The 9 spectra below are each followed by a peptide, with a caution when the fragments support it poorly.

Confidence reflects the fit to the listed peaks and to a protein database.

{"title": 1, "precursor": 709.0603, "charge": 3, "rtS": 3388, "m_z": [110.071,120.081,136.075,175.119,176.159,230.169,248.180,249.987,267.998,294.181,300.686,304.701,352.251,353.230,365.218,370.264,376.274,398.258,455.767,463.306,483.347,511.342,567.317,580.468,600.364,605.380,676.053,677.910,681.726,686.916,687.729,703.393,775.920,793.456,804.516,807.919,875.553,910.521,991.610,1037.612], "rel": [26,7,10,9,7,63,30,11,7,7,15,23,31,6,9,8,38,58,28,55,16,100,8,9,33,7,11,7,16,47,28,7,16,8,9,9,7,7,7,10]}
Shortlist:
1. (+229.16)-PAIPPVASSTDM(+15.99)LHSK(+229.16) [0.90]
Backbone bonds with an ion: 7 of 15
Residues whose order the peaks leave open: P1-A2, P4-V6, S8-L13
What each peak is:
imm(H)	110.071
cleaved tag	230.169
internal-PPV	294.181
y3++	300.686
internal-PPVA	365.218
a2+	370.264
y1+	376.274
b2+	398.258
y2+	463.306
a3+	483.347
b3+	511.342
y3+	600.364
precursor-CH4SO+++	687.729
y13-CH4SO++	775.920
b6+	804.516
y13++	807.919
b7+	875.553

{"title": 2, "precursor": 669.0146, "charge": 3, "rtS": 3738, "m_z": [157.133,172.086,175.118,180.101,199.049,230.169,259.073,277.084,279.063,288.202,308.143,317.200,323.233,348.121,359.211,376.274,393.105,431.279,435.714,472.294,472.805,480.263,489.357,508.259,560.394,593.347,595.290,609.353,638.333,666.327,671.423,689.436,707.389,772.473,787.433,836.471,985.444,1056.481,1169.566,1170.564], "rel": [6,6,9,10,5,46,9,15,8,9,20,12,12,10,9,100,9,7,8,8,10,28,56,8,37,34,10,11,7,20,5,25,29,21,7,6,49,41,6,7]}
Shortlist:
1. (+229.16)-SYLNM(+31.99)DAIM(+15.99)EAIK(+229.16) [0.90]
Backbone bonds with an ion: 11 of 12
Residues whose order the peaks leave open: M5-D6
What each peak is:
cleaved tag	230.169
internal-M(+15.99)E-H2O	259.073
internal-M(+15.99)E	277.084
internal-M(+31.99)D	279.063
b1+	317.200
internal-M(+15.99)EA	348.121
y1+	376.274
internal-NM(+31.99)D	393.105
b2+	480.263
y2+	489.357
y3+	560.394
b3+	593.347
y4-H2O+	671.423
y4+	689.436
b4+	707.389
y5-CH4SO+	772.473
y5+	836.471
b6+	985.444
b7+	1056.481
b8+	1169.566
b8+ M+1	1170.564

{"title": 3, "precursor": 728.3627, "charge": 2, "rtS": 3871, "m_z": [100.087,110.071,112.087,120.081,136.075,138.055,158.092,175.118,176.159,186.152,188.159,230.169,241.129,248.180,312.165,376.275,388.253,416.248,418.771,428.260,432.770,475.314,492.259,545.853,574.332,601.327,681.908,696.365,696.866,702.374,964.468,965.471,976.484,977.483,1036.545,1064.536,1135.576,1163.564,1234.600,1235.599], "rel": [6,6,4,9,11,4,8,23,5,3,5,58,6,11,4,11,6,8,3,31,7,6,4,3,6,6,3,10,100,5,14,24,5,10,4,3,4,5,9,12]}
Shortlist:
1. (+229.16)-WGGATFDVAM(+15.99)R [0.99]
Backbone bonds with an ion: 5 of 10
Residues whose order the peaks leave open: G2-A4, F6-D7, V8-M10
What each peak is:
imm(R-NH3)	112.087
imm(F)	120.081
y1-NH3+	158.092
y1+	175.118
cleaved tag	230.169
a1+	388.253
b1+	416.248
y4-CH4SO+	428.260
y4+	492.259
b4+	601.327
precursor-CH4SO++	696.365
b5+	702.374
b7+	964.468
y10-CH4SO+	976.484

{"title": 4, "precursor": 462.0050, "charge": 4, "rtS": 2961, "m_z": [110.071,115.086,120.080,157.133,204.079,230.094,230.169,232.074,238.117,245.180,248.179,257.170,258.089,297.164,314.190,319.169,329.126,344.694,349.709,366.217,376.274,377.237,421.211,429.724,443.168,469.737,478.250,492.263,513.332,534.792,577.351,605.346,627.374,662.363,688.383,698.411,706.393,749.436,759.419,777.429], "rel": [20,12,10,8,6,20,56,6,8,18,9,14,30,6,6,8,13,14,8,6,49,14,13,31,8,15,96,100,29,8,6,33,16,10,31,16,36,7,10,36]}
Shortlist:
1. (+229.16)-FDLTAIPC(+57.02)ANHK(+229.16) [0.99]
Backbone bonds with an ion: 11 of 11
Residues whose order the peaks leave open: none
What each peak is:
imm(H)	110.071
imm(F)	120.080
internal-C(+57.02)A-CO	204.079
internal-PC(+57.02)-CO	230.094
cleaved tag	230.169
internal-C(+57.02)A	232.074
y2++	257.170
internal-PC(+57.02)	258.089
y3++	314.190
y6+++	319.169
internal-PC(+57.02)A	329.126
y4++	349.709
y1+	376.274
b1+	377.237
y5-NH3++	421.211
y5++	429.724
internal-PC(+57.02)AN	443.168
y6-NH3++	469.737
y6++	478.250
b2+	492.263
y2+	513.332
y7++	534.792
a3+	577.351
b3+	605.346
y3+	627.374
b4-H2O+	688.383
y4+	698.411
b4+	706.393
a5+	749.436
b5-H2O+	759.419
b5+	777.429

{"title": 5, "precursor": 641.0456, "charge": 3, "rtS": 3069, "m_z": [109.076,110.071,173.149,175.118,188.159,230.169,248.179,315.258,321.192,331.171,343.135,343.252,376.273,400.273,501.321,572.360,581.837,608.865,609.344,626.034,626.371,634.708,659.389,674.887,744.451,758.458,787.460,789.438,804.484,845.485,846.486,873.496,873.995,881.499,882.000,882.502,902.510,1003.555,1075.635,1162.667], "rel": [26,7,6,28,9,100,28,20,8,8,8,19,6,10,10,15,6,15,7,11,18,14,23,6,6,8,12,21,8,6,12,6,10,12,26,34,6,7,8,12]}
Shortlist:
1. (+229.16)-LGTASVSGTITNGK(+229.16)R with an M+1 precursor [0.99]
Backbone bonds with an ion: 11 of 14
Residues whose order the peaks leave open: T11-K14
What each peak is:
y1+	175.118
cleaved tag	230.169
a1+	315.258
b1+	343.252
b2+	400.273
b3+	501.321
b4+	572.360
y9++	581.837
precursor-H2O+++	634.708
b5+	659.389
y11++	674.887
b6+	758.458
y5-NH3+	787.460
y14++	789.438
y5+	804.484
b7+	845.485
b7+ M+1	846.486
b8+	902.510
b9+	1003.555
y8+	1075.635
y9+	1162.667

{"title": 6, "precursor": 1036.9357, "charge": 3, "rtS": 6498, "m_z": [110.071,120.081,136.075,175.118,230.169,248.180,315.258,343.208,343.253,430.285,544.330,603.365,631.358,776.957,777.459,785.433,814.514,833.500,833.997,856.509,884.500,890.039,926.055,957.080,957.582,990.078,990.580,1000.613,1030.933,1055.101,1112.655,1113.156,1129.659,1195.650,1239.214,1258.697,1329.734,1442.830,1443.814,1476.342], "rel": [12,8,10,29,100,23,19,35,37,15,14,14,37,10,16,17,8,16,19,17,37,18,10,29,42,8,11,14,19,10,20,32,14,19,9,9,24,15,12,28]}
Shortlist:
1. (+229.16)-LSGGSPGVPVDK(+229.16)LIAEESVSLLAAALR with an M+1 precursor [0.99]
Backbone bonds with an ion: 15 of 26
Residues whose order the peaks leave open: P6-G7, P9-D11, S18-V19, S20-L26
What each peak is:
y1+	175.118
cleaved tag	230.169
a1+	315.258
b1+	343.253
b2+	430.285
b4+	544.330
a5+	603.365
b5+	631.358
b12++	776.957
b12++ M+1	777.459
b7+	785.433
y8+	814.514
b13++	833.500
b13++ M+1	833.997
a8+	856.509
b8+	884.500
b14++	890.039
y16++	957.080
y16++ M+1	957.582
b16++	990.078
b16++ M+1	990.580
y10+	1000.613
precursor-NH3+++	1030.933
y19++	1112.655
y19++ M+1	1113.156
y11+	1129.659
b11+	1195.650
y12+	1258.697
y13+	1329.734
y14+	1442.830

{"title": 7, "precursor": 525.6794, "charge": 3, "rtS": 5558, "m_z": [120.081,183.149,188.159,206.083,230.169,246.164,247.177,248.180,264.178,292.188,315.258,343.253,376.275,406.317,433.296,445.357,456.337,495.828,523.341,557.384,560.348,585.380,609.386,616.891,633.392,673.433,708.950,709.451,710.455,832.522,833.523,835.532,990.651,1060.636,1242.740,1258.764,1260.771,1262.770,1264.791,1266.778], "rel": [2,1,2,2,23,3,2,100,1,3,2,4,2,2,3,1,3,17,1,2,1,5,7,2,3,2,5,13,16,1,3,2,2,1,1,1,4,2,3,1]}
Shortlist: no reliable match

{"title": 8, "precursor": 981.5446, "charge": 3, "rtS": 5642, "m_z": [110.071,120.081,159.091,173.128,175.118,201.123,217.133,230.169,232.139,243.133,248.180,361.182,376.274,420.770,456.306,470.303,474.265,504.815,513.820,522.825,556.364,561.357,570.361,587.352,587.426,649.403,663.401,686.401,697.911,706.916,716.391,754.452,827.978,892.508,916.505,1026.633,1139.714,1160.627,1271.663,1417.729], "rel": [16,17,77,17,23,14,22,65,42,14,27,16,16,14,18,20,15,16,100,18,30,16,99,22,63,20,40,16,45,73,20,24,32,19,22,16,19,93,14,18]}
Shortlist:
1. (+229.16)-K(+229.16)PS(-18.01)SVSLWSLEQPFSIELIEGR [0.45]
2. (+229.16)-K(+229.16)PSS(-18.01)VSLWSLEQPFSIELIEGR [0.45]
What each peak is (top candidate):
imm(F)	120.081
imm(W)	159.091
internal-SL-CO	173.128
y1+	175.118
internal-SL	201.123
cleaved tag	230.169
y2+	232.139
internal-LE	243.133
y3+	361.182
b4++	420.770
b5++	470.303
y4+	474.265
b6-H2O++	504.815
b6++	513.820
b7-H2O++	561.357
b7++	570.361
y5+	587.352
b1+	587.426
b8++	663.401
b9-H2O++	697.911
b9++	706.916
y6+	716.391
b10-H2O++	754.452
b11++	827.978
y8+	916.505
b6+	1026.633
b7+	1139.714
y10+	1160.627
y11-NH3+	1271.663
y12+	1417.729

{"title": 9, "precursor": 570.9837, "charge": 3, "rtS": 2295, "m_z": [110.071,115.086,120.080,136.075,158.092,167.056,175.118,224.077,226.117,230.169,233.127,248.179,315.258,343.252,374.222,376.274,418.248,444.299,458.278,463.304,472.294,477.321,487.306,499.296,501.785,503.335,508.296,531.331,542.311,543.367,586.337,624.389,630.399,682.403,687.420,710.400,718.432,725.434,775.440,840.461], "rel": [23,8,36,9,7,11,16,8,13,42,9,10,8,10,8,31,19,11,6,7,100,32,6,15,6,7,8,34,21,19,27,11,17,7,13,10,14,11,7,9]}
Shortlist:
1. (+229.16)-GSPAPAPQYLPVAGR with an M+1 precursor [0.45]
2. (+229.16)-GSPAPAPQ(+0.98)YLPVAGR [0.30]
What each peak is (top candidate):
imm(Y)	136.075
y1-NH3+	158.092
y1+	175.118
cleaved tag	230.169
b2+	374.222
y5+	499.296
b4+	542.311
a6+	682.403
b6+	710.400
y7+	775.440

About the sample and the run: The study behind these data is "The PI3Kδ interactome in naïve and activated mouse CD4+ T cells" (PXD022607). The sample was obtained from Mus musculus. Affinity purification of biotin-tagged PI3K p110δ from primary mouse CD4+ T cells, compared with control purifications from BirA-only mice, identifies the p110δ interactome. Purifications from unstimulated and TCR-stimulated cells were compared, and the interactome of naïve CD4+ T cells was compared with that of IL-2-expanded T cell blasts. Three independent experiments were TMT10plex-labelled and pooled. Protease for the digest: trypsin. The mass spectrometer used was Q Exactive Plus, with HCD as the fragmentation method.